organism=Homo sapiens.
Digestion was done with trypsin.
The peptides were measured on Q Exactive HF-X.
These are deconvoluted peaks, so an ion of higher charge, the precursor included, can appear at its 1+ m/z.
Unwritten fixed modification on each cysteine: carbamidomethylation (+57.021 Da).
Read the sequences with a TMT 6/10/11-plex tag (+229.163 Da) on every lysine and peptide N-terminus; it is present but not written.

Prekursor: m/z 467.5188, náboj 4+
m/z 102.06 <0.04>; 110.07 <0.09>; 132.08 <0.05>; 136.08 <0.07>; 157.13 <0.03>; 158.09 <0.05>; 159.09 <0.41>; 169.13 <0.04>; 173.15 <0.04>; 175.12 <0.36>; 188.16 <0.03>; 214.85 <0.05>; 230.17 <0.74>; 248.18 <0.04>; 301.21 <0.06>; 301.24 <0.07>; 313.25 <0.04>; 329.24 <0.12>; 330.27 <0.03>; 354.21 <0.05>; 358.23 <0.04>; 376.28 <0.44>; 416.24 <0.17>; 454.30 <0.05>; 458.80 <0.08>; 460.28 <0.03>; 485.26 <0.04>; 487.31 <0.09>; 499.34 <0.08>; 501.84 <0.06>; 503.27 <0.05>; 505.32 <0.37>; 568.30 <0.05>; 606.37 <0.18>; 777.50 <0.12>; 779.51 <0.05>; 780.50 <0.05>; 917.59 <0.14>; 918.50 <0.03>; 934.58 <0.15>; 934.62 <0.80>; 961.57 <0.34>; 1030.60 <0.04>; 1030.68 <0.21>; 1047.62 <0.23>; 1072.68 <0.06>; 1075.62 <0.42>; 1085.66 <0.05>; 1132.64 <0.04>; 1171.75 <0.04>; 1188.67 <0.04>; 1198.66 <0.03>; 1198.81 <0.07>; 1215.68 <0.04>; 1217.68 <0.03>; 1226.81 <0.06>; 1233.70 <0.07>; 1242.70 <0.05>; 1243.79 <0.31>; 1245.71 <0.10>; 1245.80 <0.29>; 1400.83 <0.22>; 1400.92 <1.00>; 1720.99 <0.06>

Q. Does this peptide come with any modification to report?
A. No reportable modification.

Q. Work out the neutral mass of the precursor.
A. 1866.046 Da, which is the difference m/z − 1.00728 multiplied by 4.

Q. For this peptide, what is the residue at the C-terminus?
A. Lysine [K].

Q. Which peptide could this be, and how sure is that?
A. ADSTKNWTEK
Confidence: 0.99

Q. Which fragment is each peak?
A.
mz,ion
376.28,y1
505.32,y2
606.37,y3
301.21,b1
416.24,b2
503.27,b3
961.57,b5
1075.62,b6
487.31,y2-H2O
485.26,b3-H2O
1047.62,a6
102.06,immonium E
159.09,immonium W
230.17,tag ion

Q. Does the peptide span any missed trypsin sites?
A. Uncut after K5; total 1.

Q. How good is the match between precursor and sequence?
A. With a calculated m/z of 467.5187, the error comes to +0.3 ppm.